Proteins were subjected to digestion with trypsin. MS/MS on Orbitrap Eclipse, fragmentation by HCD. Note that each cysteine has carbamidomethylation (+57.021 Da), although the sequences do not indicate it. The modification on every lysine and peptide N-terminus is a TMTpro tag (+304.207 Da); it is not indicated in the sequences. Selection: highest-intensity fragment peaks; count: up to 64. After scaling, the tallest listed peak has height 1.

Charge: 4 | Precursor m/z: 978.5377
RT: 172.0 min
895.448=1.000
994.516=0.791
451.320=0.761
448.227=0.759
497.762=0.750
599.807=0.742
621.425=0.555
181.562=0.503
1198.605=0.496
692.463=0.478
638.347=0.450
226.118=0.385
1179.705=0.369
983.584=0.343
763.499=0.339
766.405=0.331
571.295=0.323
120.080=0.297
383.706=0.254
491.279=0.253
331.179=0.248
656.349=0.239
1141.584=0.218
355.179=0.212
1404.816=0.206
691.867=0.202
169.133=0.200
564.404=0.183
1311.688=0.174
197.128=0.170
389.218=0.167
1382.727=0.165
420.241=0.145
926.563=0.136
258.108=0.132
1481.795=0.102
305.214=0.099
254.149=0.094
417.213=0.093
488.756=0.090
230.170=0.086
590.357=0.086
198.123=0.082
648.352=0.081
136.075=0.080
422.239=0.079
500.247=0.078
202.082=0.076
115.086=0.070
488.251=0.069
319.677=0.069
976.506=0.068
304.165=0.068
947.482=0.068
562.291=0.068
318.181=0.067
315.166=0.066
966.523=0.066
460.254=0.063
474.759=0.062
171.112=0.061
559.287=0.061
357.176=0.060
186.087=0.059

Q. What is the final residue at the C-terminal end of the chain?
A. It is lysine (K).

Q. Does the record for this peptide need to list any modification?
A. The answer is no.

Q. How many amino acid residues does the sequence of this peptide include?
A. Number of residues: 33.

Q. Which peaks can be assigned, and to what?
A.
* 451.32 = y1 +K
* 564.40 = y2 +L
* 621.43 = y3 +G
* 692.46 = y4 +A
* 763.50 = y5 +A
* 926.56 = y6 +Y
* 983.58 = y7 +G
* 1179.71 = y9 +PV
* 590.36 = y9++
* 1404.82 = y11 +PQ
* 420.24 = b1 +D
* 491.28 = b2 +A
* 638.35 = b3 +F
* 766.41 = b4 +Q
* 895.45 = b5 +E
* 994.52 = b6 +V
* 1141.58 = b7 +F
* 1198.61 = b8 +G
* 1311.69 = b9 +L
* 1382.73 = b10 +A
* 1481.80 = b11 +V
* 976.51 = b6-H2O
* 966.52 = a6
* 169.13 = internal-PV-CO
* 171.11 = internal-GL
* 186.09 = internal-GQ
* 197.13 = internal-PV
* 198.12 = internal-PQ-CO
* 202.08 = internal-SN
* 226.12 = internal-PQ
* 254.15 = internal-PVG
* 258.11 = internal-QE
* 304.17 = internal-VFG
* 315.17 = internal-SNI
* 318.18 = internal-FGL
* 357.18 = internal-QEV
* 389.22 = internal-FGLA
* 417.21 = internal-PVGY
* 422.24 = internal-PQPV
* 488.25 = internal-PVGYA
* 559.29 = internal-PVGYAA
* 120.08 = immonium F
* 136.08 = immonium Y
* 305.21 = tag ion

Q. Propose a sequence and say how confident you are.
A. DAFQEVFGLAVVVGEAGQSNIAPQPVGYAAGLK
Est. probability: 99%
Next best: none

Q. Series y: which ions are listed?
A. y1, y2, y3, y4, y5, y6, y7, y9 and y11.

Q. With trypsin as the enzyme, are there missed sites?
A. The peptide contains none.